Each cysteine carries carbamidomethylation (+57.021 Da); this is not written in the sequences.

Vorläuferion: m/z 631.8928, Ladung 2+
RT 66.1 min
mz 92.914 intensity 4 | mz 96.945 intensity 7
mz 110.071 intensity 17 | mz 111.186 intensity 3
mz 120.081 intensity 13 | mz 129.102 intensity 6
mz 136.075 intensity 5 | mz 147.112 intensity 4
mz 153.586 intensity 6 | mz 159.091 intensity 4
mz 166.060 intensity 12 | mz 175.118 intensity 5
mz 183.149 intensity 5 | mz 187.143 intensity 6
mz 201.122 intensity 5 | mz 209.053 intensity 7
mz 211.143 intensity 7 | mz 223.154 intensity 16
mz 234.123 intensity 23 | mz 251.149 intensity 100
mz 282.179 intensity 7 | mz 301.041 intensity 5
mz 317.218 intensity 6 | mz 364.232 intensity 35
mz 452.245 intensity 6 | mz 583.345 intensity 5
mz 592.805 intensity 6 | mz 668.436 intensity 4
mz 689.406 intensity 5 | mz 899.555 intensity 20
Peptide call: LHIPIASTLLGK
Posterior probability: 90%
Modifications: none; Molecular formula: C59H103N15O15; Monoisotopic mass: 1261.7758 Da; Error: -3.8 ppm; Backbone bonds with an ion: 5 of 11; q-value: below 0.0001; From protein: Pyruvate decarboxylase (cfp, A0A0K2GF34); Residues whose order the peaks leave open: L1-H2, P4-I5, A6-L9, L10-G11
Matched peaks:
251.149,b2
364.232,b3
899.555,y9
110.071,H immonium
223.154,a2
282.179,PIA internal
211.143,IP internal
317.218,y3
129.102,y1-H2O
183.149,IP-CO internal
583.345,PIASTL internal
689.406,y7
147.112,y1

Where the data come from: The origin of the sample is Nitrospira moscoviensis. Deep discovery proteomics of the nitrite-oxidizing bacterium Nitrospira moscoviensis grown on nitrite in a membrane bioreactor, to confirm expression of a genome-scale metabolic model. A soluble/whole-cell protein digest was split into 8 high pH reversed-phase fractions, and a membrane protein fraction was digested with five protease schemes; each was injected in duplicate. Experimental condition: run type: fraction series; strain: M-1; genome: NZ_CP011801.1; material: cells; medium: NOB mineral salts medium with nitrite; setting: membrane bioreactor, steady state; extract: soluble protein fraction, high pH reversed-phase fractionated; fraction: high pH fraction 8. Proteolysis: trypsin. Acquisition instrument: Q Exactive.